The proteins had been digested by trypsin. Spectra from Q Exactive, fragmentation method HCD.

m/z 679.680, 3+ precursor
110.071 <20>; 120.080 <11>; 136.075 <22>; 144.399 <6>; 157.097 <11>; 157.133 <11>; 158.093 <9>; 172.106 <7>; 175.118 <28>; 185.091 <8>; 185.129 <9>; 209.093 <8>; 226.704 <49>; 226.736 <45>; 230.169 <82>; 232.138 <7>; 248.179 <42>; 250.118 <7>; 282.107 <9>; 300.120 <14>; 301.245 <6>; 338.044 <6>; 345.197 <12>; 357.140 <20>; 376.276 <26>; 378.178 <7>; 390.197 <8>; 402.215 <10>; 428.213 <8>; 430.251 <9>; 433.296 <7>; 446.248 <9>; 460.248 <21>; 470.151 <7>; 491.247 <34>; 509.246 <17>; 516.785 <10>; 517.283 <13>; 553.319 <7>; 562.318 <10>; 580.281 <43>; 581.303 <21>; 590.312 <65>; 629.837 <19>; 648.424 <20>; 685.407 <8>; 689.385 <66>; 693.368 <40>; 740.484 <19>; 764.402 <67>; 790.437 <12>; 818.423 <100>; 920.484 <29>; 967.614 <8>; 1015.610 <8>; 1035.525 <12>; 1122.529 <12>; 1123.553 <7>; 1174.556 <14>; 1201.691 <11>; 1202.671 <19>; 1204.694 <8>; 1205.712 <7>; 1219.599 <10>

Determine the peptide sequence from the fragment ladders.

With a charge of 3+, the precursor at m/z 679.680 amounts to 2036.018 Da as a neutral molecule.

y series, read from the C-terminus, starting from water plus a proton (19.018):
y1 175.118: +156.100 = R
y2 232.138: +57.020 = G
y4 509.246: +277.108 = a gap consistent with N + Y
y5 580.281: +71.035 = A
y6 693.368: +113.087 = L/I
y7 764.402: +71.034 = A
y(n) 920.484: +156.082 = a gap consistent with R, or G + V
y(n) 1035.525: +115.041 = D
y(n) 1219.599: +184.074 = a gap consistent with P + S
Mass difference, last y ion to MH+: 817.43 = an unassigned stretch

b series, read from the N-terminus, beginning at a proton (1.007):
b1 390.197: +389.190 = C(+57.02) with the terminal +229.16
b2 491.247: +101.050 = T
b3 590.312: +99.065 = V
b4 689.385: +99.073 = V
b5 818.423: +129.038 = E
b(n) 1174.556: +356.133 = an unassigned stretch

From b 1174.556, y 920.484 and the neutral mass: 57.01 = G
From b 1174.556, y 764.402 and the neutral mass: 99.07 = V

The steps fix (tmt)-C(cam)TVVE{184.074}DGVALA{277.108}GR, where a mass stands for residues that they leave open. Read L as L or I.

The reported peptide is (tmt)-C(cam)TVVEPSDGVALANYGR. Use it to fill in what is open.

184.074 = PS (calculated 184.085)
277.108 = NY (calculated 277.106)
Calculated mass 2036.020 Da; observed 2036.018 Da.

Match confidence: confident
Interpreted peaks: 136.08 [imm Y] | 157.10 [internal GV] | 157.13 [internal AL-CO] | 158.09 [y1-NH3] | 175.12 [y1] | 185.09 [internal PS] | 185.13 [internal AL] | 230.17 [cleaved tag] | 232.14 [y2] | 282.11 [internal PSD-H2O] | 300.12 [internal PSD] | 357.14 [internal PSDG] | 378.18 [y3-NH3] | 390.20 [b1] | 491.25 [b2] | 509.25 [y4] | 562.32 [a3] | 580.28 [y5] | 590.31 [b3] | 689.39 [b4] | 693.37 [y6] | 764.40 [y7] | 790.44 [a5] | 818.42 [b5] | 920.48 [y9] | 1035.53 [y10] | 1122.53 [y11] | 1174.56 [b9] | 1219.60 [y12]